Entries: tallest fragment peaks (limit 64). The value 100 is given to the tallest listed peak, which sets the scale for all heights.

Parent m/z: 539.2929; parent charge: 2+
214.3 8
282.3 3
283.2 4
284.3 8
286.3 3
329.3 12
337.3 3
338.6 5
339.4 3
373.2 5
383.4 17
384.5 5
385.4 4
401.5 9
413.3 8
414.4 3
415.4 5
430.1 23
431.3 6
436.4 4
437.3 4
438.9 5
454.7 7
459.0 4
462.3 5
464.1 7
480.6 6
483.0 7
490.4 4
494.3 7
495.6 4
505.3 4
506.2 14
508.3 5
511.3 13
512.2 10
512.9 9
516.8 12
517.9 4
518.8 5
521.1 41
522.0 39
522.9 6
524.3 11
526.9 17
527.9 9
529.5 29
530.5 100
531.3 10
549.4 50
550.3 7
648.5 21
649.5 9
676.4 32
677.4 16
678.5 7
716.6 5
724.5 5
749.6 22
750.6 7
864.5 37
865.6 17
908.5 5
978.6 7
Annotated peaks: 214.3 = b2; 329.3 = b3; 413.3 = b4-NH3; 430.1 = b4; 431.3 = b4 13C; 462.3 = y4; 511.3 = b5-H2O; 529.5 = b5; 530.5 = p-H2O(2+); 549.4 = y5; 550.3 = y5 13C; 648.5 = y6; 649.5 = y6 13C; 749.6 = y7; 750.6 = y7 13C; 864.5 = y8; 865.6 = y8 13C; 978.6 = y9
Assignment: VNDTVSTTLK
Probability: 0.99
PTMs: none | Backbone bonds with an ion: 6 of 9 | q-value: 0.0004 | Measured neutral mass: 1076.571 Da

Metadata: Species in the dataset: Bathymodiolus thermophilus and Bathymodiolus azoricus. The proteins underwent trypsin digestion. Low-resolution MS/MS; allow 0.5 m/z on fragment masses.